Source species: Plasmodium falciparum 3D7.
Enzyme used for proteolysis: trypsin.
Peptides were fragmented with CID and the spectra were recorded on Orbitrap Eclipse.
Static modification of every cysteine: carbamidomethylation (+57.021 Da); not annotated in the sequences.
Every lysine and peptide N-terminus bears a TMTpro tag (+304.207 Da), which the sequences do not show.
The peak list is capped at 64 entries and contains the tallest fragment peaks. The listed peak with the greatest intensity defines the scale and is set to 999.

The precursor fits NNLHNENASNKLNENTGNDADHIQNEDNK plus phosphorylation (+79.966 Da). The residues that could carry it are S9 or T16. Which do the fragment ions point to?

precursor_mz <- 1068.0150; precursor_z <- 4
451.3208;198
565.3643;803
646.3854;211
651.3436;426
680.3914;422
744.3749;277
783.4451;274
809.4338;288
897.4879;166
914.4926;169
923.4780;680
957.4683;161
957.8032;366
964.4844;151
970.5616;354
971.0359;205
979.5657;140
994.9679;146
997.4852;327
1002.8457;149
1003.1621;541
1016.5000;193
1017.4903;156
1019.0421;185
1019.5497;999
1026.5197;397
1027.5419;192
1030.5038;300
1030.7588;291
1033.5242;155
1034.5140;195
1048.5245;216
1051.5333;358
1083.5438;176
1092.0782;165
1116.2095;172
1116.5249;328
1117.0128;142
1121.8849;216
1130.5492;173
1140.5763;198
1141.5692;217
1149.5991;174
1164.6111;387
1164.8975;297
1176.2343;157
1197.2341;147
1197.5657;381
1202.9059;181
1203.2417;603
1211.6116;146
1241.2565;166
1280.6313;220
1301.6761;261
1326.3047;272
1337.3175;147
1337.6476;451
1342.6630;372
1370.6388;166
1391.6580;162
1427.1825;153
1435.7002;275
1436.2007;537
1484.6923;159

When tested against y20^3 at 964.4844 and y15^2 at 994.9679, the placement at S9 holds and the placement at T16 does not. Result: site S9, NNLHNENAS[+79.9663]NKLNENTGNDADHIQNEDNK.

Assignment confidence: highly likely
Ion assignments: 451.3208 [y1]; 565.3643 [y2]; 680.3914 [y3]; 809.4338 [y4]; 923.4780 [y5]; 1051.5333 [y6]; 1164.6111 [y7]; 1301.6761 [y8]; 651.3436 [y8^2]; 744.3749 [y10^2]; 994.9679 [y15^2]; 964.4844 [y20^3]; 646.3854 [b3]; 783.4451 [b4]; 897.4879 [b5]; 1140.5763 [b7]; 1211.6116 [b8]; 1391.6580 [b19^2]; 1427.1825 [b20^2]; 1484.6923 [b21^2]; 1197.2341 [b26^3]; 1033.5242 [y6-H2O]; 1034.5140 [y6-NH3]; 1280.6313 [b9-H3PO4]; 1092.0782 [b14-H3PO4^2]; 1342.6630 [b19-H3PO4^2]; 1435.7002 [b21-H3PO4^2]; 1197.5657 [b26^3 iso1]; 1436.2007 [b21-H3PO4^2 iso1]